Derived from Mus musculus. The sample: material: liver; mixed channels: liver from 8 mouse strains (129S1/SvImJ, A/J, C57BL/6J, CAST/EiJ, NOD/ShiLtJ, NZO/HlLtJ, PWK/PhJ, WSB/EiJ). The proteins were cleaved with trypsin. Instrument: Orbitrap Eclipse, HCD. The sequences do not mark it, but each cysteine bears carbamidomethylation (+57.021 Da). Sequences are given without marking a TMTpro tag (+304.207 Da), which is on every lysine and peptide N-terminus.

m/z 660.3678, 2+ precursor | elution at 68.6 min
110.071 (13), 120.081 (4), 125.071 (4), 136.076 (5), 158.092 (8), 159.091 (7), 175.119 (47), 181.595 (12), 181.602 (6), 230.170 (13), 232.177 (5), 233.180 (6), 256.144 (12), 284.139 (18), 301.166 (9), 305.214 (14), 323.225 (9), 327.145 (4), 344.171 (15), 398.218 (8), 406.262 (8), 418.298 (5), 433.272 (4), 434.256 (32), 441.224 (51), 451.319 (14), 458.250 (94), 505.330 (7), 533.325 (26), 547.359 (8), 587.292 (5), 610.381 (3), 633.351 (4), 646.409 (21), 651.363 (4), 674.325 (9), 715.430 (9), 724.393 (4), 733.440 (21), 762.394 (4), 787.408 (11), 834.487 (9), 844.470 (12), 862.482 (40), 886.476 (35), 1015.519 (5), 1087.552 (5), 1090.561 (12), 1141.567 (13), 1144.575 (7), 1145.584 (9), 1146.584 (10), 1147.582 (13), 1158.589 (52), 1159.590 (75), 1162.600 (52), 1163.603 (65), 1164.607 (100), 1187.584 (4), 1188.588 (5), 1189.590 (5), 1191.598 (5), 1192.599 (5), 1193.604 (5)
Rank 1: EVLSEPWR (secure)
Modifications: only the fixed ones; Molecular formula: C54[13C]7H95N13[15N]2O17; Bonds covered: 6 of 7; Protein's organism: Mus musculus; Neutral mass: 1318.721 Da; Stretches of unproven order: P6-W7
Peak assignments: 158.092 -> y(1)-NH3, 159.091 -> W immonium, 175.119 -> y(1), 256.144 -> internal PW-CO, 284.139 -> internal PW, 305.214 -> tag ion, 344.171 -> y(2)-NH3, 406.262 -> a(1), 434.256 -> b(1), 441.224 -> y(3)-NH3, 458.250 -> y(3), 505.330 -> a(2), 533.325 -> b(2), 587.292 -> y(4), 646.409 -> b(3), 651.363 -> precursor-H2O++, 674.325 -> y(5), 715.430 -> b(4)-H2O, 733.440 -> b(4), 787.408 -> y(6), 834.487 -> a(5), 844.470 -> b(5)-H2O, 862.482 -> b(5), 886.476 -> y(7)